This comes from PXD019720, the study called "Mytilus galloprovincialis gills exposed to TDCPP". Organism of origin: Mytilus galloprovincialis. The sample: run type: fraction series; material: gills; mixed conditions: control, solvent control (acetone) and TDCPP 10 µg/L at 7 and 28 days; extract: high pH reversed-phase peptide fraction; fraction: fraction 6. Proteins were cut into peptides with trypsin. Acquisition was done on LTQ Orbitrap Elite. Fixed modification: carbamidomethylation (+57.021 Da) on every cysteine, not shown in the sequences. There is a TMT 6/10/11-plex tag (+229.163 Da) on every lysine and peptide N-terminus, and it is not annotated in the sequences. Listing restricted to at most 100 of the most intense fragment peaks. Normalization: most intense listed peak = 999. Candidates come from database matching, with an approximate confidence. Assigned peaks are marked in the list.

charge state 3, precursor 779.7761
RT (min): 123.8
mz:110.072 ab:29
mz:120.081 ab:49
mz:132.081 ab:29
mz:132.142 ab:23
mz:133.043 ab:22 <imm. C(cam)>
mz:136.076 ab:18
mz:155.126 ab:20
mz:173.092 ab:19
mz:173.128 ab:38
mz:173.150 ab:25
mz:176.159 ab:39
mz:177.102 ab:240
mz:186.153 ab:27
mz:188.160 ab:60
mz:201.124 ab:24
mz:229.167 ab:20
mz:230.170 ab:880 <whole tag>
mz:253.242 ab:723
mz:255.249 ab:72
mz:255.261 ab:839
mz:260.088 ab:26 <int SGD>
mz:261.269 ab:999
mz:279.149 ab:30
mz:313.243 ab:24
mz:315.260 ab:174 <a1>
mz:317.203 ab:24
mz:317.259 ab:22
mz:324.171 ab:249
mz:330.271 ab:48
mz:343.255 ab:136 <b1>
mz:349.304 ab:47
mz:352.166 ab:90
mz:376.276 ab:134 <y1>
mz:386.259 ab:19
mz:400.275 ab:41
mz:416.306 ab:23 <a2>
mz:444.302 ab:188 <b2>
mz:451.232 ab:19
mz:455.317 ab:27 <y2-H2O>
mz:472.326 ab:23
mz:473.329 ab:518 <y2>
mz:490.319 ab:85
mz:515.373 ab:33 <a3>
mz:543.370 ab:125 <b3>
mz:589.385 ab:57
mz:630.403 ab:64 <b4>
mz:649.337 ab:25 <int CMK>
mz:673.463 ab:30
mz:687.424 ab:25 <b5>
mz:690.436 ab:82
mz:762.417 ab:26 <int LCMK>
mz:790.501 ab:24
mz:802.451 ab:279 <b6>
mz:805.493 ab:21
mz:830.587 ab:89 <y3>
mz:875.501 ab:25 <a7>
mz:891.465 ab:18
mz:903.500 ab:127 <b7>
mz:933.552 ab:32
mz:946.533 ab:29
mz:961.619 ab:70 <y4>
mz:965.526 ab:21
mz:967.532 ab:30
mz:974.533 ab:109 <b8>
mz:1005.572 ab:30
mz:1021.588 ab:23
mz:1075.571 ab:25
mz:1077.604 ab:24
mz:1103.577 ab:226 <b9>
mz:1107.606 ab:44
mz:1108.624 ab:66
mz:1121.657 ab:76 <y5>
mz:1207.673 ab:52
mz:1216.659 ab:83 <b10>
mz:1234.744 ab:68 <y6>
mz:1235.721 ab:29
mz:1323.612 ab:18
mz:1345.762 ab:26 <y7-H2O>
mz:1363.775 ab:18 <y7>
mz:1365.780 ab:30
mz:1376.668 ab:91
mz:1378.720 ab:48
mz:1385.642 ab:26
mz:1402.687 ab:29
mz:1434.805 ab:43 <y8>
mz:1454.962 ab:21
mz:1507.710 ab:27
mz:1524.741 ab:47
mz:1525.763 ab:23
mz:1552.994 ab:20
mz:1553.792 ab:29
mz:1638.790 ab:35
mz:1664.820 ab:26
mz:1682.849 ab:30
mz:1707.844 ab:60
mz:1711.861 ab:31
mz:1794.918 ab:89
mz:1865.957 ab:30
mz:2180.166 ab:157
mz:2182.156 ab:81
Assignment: LTVSGDTAELCMKPK
Conf.: very strong, 99%
PTMs: only the fixed ones
Formula: C93[13C]12H180N21[15N]3O30S2
Matched intensity: 40%
Bond coverage: 14 of 14
Observed mass: 2336.306 Da